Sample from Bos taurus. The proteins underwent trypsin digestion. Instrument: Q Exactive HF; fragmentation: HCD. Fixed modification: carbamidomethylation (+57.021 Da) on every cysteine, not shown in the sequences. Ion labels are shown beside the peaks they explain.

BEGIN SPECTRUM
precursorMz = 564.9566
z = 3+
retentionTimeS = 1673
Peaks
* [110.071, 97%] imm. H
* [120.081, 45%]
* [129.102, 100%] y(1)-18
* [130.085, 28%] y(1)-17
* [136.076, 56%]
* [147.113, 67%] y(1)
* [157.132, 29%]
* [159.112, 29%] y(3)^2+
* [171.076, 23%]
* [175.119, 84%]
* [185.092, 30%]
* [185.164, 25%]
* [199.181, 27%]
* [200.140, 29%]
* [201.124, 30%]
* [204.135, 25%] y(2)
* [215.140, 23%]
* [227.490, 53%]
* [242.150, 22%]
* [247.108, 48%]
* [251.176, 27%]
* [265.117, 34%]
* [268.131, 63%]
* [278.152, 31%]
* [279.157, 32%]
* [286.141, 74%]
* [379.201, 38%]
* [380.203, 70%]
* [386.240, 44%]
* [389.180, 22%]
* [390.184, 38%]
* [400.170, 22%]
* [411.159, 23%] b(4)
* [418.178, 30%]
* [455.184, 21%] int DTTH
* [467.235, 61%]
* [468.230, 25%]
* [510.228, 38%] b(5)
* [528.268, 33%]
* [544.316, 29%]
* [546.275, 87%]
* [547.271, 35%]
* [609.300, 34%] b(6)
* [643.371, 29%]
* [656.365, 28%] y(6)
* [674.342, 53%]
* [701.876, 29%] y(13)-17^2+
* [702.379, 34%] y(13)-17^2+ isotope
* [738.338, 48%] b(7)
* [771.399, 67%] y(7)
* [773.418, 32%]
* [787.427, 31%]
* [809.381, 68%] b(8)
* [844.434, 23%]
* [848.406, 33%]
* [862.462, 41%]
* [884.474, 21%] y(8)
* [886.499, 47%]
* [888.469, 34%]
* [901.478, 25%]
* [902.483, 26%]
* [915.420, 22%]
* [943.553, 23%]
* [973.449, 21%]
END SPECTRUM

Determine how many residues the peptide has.
Peptide length = 16 residues.

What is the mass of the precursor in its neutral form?
1691.848 Da [(m/z − 1.00728) × 3].

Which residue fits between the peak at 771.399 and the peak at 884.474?
The spacing of 113.075 matches leucine or isoleucine (L/I), whose residue mass is 113.084.

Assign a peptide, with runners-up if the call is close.
DGTHVVEALDTTHIGK, 0.99

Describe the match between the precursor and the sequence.
Computed m/z 564.9566, giving +0.1 ppm error.

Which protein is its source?
Coagulation factor XIII A chain (F13A1, F1MW44), residues 448 to 463.

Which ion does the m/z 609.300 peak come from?
m/z 609.300 represents b(6), namely the first 6 residues (DGTHVV), charge 1+.

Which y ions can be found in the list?
y1, y2, y3, y6, y7 and y8.